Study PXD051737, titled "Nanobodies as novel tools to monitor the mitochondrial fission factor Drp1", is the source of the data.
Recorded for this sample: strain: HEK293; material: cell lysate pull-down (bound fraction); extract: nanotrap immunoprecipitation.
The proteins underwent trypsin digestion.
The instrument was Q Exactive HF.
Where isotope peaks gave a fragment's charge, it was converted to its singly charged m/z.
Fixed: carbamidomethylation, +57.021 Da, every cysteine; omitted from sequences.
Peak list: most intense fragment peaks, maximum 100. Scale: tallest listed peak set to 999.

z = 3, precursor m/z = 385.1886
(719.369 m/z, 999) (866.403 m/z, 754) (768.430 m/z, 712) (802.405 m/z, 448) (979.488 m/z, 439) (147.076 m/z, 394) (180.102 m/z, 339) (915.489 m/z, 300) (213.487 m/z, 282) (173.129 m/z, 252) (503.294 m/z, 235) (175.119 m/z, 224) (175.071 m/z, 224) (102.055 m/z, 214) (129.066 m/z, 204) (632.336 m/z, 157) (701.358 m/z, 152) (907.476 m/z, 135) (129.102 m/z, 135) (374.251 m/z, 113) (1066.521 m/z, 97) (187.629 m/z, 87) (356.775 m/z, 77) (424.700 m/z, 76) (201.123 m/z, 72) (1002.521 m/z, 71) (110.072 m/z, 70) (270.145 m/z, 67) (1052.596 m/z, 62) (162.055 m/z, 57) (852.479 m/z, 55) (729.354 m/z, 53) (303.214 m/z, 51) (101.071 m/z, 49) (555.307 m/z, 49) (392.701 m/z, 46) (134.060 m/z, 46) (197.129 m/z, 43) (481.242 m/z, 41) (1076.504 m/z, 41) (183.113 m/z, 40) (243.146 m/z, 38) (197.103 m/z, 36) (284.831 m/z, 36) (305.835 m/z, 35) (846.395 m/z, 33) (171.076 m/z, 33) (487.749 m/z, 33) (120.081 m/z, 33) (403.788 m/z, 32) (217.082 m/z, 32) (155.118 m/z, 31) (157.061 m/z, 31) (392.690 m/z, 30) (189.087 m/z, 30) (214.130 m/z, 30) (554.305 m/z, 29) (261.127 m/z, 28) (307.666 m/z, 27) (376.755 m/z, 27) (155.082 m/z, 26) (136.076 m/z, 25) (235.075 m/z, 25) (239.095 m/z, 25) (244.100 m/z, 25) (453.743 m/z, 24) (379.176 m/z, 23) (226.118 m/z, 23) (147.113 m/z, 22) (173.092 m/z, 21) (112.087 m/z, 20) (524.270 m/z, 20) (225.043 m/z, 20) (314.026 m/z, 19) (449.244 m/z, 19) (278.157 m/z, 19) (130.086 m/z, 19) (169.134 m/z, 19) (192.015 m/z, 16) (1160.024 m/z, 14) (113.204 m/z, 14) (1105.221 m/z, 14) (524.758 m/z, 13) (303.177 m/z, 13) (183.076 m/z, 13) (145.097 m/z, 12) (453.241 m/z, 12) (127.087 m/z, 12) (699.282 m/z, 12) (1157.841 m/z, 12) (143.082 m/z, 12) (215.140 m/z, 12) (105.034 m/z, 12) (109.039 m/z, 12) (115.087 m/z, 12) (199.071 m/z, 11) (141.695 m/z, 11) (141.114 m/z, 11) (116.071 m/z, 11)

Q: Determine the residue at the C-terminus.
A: Arginine (R).

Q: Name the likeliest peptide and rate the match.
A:
* SSLM[+15.9949]SEEAKR (99%)

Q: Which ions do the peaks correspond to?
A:
| m/z | ion |
|---|---|
| 175.119 | y1 |
| 303.214 | y2 |
| 374.251 | y3 |
| 187.629 | y3++ |
| 503.294 | y4 |
| 632.336 | y5 |
| 719.369 | y6 |
| 866.403 | y7 |
| 979.488 | y8 |
| 1066.521 | y9 |
| 175.071 | b2 |
| 243.146 | y4-H2O++ |
| 307.666 | y5-H2O++ |
| 701.358 | y6-H2O |
| 802.405 | y7-CH4SO |
| 424.700 | y7-H2O++ |
| 915.489 | y8-CH4SO |
| 481.242 | y8-H2O++ |
| 1002.521 | y9-CH4SO |
| 524.758 | y9-H2O++ |
| 157.061 | b2-H2O |
| 270.145 | b3-H2O |
| 147.076 | a2 |
| 173.129 | int(SL-CO) |
| 183.113 | int(SL-H2O) |
| 189.087 | int(SE-CO) |
| 199.071 | int(SE-H2O) |
| 201.123 | int(SL) |
| 217.082 | int(SE) |
| 235.075 | int(M[+15.9949]S) |
| 261.127 | int(LM[+15.9949]) |
| 102.055 | immonium E |
| 112.087 | immonium R-NH3 |

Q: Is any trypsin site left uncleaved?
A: The count is 1, after K9.